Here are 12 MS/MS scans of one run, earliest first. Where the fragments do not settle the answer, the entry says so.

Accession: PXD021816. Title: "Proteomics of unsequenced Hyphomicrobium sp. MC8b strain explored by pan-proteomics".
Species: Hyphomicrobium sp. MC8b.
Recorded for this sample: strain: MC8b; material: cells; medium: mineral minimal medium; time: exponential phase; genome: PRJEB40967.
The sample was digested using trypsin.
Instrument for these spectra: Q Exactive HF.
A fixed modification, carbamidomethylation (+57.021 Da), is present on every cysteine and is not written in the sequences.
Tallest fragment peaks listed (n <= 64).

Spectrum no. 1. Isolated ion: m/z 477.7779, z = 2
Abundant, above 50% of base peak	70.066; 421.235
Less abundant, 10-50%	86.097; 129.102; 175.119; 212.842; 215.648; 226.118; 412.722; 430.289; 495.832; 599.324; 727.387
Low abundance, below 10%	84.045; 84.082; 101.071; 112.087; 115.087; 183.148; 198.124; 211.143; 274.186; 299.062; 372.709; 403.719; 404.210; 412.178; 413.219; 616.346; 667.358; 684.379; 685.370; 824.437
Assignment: IPQADRVR
Certainty: highly likely, 90%
Competing matches: none
Modified residues: none; Formula: C40H71N15O12; Calculated monoisotopic mass: 953.5407 Da; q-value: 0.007
Interpreted peaks: y7++ (421.235); imm. P (70.066); imm. L/I (86.097); y1 (175.119); y7-NH3++ (412.722); y6-NH3 (727.387); y5-NH3 (599.324); internal PQ (226.118); y3 (430.289); internal PQ-CO (198.124); y2 (274.186); y6++ (372.709); internal PQAD (412.178); a2 (183.148); imm. Q (101.071); y7-NH3 (824.437); b2 (211.143); imm. Q-NH3 (84.045); imm. R-NH3 (112.087); y5 (616.346)

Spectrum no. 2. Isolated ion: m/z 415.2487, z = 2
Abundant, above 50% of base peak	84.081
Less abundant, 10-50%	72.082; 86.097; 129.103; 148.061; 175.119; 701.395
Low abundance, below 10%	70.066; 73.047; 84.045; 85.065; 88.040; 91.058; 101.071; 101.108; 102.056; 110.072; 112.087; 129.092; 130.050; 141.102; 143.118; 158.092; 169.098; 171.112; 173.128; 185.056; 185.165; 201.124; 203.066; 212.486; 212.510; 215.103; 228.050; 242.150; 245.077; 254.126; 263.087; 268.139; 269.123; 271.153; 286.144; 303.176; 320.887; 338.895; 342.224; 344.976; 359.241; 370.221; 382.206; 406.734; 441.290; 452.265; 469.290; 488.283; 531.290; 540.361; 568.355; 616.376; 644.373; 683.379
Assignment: KGLDLQR
Certainty: highly likely, 90%
Competing matches: none
Modified residues: none; Formula: C35H64N12O11; Calculated monoisotopic mass: 828.4818 Da; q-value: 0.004
Interpreted peaks: imm. K-NH3 (84.081); imm. L/I (86.097); y1 (175.119); y6 (701.395); imm. Q-NH3 (84.045); y4 (531.290); y1-NH3 (158.092); b2-NH3 (169.098); y5 (644.373); a1 (101.108); imm. D (88.040); imm. Q (101.071); y6-H2O (683.379); precursor-NH3++ (406.734); imm. R-NH3 (112.087); y2 (303.176)

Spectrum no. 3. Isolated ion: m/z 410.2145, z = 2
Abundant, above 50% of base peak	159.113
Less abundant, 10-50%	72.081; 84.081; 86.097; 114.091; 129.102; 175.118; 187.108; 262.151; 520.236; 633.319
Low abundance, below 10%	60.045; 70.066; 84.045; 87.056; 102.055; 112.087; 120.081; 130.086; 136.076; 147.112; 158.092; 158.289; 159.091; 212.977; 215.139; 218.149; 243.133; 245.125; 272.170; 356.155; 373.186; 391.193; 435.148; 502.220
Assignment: SVLEESR
Certainty: highly likely, 90%
Competing matches: none
Modified residues: none; Formula: C33H58N10O14; Calculated monoisotopic mass: 818.4134 Da; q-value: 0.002
Interpreted peaks: a2 (159.113); imm. L/I (86.097); y2 (262.151); y5 (633.319); imm. V (72.081); y4 (520.236); b2 (187.108); y1 (175.118); y3 (391.193); internal LE-CO (215.139); y1-NH3 (158.092); internal LE (243.133); y2-NH3 (245.125); a1 (60.045); y4-H2O (502.220); imm. E-H2O (84.045); imm. E (102.055); imm. R-NH3 (112.087); y3-H2O (373.186)

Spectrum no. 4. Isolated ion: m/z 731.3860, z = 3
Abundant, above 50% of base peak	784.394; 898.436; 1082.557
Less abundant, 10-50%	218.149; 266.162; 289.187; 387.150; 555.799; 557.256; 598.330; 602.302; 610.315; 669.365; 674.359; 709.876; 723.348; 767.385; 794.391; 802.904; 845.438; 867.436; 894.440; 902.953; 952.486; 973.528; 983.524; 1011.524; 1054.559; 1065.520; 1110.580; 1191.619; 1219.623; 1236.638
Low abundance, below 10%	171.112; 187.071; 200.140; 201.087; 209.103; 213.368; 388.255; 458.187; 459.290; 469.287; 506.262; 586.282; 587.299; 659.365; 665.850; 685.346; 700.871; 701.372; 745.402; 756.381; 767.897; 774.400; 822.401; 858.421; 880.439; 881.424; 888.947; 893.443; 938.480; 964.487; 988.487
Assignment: unassigned

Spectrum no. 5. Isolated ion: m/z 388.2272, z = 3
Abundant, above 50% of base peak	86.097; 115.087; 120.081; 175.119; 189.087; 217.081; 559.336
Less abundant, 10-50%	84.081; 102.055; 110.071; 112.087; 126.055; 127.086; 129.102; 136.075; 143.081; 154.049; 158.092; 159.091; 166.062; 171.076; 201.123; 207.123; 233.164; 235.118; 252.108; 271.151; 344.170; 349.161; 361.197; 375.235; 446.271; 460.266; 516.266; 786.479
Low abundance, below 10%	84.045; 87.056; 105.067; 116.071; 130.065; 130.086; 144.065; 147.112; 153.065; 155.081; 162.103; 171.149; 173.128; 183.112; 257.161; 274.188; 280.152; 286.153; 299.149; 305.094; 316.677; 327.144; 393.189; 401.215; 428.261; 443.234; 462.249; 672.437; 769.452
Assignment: AAPHNLLATVR
Certainty: highly likely, 95%
Competing matches: none
Modified residues: none; Formula: C51H87N17O14; Calculated monoisotopic mass: 1161.6618 Da; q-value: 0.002
Interpreted peaks: y1 (175.119); imm. L/I (86.097); a2 (115.087); imm. H (110.071); y4 (446.271); y7 (786.479); y1-NH3 (158.092); b2 (143.081); internal PHN (349.161); imm. R-NH3 (112.087); y3 (375.235); y6 (672.437); y2-NH3 (257.161); imm. N (87.056); y2 (274.188); y7-NH3 (769.452); y4-H2O (428.261)

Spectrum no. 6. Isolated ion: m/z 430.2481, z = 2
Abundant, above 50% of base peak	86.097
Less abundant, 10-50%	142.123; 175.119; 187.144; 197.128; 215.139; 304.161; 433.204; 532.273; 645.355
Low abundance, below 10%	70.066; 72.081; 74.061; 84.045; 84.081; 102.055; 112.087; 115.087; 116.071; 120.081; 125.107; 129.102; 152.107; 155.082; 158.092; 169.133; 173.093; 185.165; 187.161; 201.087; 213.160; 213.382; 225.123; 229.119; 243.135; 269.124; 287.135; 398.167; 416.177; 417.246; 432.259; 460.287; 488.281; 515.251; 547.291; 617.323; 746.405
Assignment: LTIVEER
Certainty: almost certain, 98%
Competing matches: none
Modified residues: none; Formula: C37H66N10O13; Calculated monoisotopic mass: 858.4811 Da; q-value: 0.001
Interpreted peaks: imm. L/I (86.097); a2 (187.144); y1 (175.119); y4 (532.273); y2 (304.161); y5 (645.355); b2 (215.139); b2-H2O (197.128); y3 (433.204); imm. E (102.055); y6 (746.405); internal IV-CO (185.165); y1-NH3 (158.092); imm. E-H2O (84.045); y2-NH3 (287.135); internal VE (229.119); imm. V (72.081); imm. R-NH3 (112.087); internal IV (213.160); y4-NH3 (515.251); imm. T (74.061); y3-NH3 (416.177)

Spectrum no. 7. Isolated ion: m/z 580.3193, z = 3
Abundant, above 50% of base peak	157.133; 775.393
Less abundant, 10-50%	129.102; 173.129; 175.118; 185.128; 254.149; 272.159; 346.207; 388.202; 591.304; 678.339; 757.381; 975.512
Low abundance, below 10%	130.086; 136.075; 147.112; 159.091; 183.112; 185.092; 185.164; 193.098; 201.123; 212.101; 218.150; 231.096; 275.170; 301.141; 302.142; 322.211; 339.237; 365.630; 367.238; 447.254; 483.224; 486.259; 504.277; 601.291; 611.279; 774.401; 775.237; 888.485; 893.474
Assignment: no confident match

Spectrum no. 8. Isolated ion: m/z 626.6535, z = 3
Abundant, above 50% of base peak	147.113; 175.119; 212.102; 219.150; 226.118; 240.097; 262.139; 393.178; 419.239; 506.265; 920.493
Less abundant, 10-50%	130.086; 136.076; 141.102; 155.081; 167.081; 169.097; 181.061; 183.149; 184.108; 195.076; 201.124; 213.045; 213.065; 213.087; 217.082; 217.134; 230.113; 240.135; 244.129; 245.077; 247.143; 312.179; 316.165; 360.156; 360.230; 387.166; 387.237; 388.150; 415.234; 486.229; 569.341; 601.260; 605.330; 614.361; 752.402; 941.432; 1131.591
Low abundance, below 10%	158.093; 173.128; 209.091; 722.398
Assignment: QEFVDKPNPAFVLMDK
Certainty: almost certain, 99%
Competing matches: none
Modified residues: none; Formula: C86H132N20O25S; Calculated monoisotopic mass: 1876.9393 Da; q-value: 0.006
Interpreted peaks: internal PN (212.102); y2 (262.139); y8 (920.493); y4 (506.265); b2-H2O (240.097); y3 (393.178); internal FV-CO (219.150); y1 (147.113); y6 (752.402); y2-H2O (244.129); y1-NH3 (130.086); y10 (1131.591); b3-H2O (387.166); internal FV (247.143); b5-H2O (601.260); internal PAFV (415.234); a2 (230.113); internal PAF (316.165); internal PA (169.097); internal PN-CO (184.108); internal PA-CO (141.102); b8-NH3 (941.432); y5 (605.330); b4-H2O (486.229); internal LMD (360.156); b3-NH3 (388.150); internal FVL (360.230)

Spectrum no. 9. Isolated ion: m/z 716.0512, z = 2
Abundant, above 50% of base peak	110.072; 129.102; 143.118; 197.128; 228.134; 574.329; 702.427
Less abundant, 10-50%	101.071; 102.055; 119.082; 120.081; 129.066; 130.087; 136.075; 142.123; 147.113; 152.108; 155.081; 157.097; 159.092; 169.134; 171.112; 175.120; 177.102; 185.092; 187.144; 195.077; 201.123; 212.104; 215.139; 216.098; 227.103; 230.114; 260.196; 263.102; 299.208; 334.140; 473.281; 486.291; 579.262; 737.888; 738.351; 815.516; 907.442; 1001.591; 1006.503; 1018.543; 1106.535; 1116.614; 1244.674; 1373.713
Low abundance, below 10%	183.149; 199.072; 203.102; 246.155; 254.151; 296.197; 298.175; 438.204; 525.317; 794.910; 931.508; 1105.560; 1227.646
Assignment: no peptide assigned

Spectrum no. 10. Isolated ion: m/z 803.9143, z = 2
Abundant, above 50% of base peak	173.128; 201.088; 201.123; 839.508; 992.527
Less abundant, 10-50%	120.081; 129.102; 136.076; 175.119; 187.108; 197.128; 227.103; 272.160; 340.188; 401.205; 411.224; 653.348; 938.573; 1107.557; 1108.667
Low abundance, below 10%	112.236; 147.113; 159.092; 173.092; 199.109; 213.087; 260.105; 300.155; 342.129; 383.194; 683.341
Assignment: SLAEVDPELLETYK
Certainty: almost certain, 98%
Competing matches: none
Modified residues: none; Formula: C72H115N15O26; Calculated monoisotopic mass: 1605.8138 Da; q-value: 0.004
Interpreted peaks: a2 (173.128); b2 (201.123); y8 (992.527); internal AE (201.088); y1-H2O (129.102); imm. Y (136.076); b3 (272.160); internal PE (227.103); y9 (1107.557); internal PEL (340.188); b4 (401.205); y3 (411.224); y5 (653.348); y1 (147.113); internal AE-CO (173.092); internal DP (213.087); internal AEV (300.155); internal PE-CO (199.109); b4-H2O (383.194); internal DPE (342.129)

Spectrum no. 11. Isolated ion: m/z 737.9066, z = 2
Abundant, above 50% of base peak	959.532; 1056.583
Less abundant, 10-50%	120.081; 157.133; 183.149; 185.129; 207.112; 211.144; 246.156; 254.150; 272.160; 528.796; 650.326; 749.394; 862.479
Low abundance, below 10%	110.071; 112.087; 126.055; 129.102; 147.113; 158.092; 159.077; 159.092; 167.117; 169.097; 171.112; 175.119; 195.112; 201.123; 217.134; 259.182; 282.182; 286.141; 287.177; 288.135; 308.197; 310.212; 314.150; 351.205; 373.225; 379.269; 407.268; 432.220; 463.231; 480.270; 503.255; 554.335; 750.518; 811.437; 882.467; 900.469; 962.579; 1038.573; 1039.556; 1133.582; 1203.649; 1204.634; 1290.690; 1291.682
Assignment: none found

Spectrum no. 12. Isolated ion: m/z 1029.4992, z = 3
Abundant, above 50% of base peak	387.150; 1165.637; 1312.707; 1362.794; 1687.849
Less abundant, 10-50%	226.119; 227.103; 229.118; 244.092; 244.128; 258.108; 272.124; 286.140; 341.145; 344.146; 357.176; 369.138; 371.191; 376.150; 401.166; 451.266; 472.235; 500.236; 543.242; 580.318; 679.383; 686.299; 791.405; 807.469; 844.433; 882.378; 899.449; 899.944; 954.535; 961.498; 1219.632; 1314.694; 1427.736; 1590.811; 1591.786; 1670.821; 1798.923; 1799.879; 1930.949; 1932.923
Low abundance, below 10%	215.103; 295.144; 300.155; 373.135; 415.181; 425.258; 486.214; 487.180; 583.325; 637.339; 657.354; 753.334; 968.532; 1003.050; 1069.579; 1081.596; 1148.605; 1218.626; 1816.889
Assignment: no peptide assigned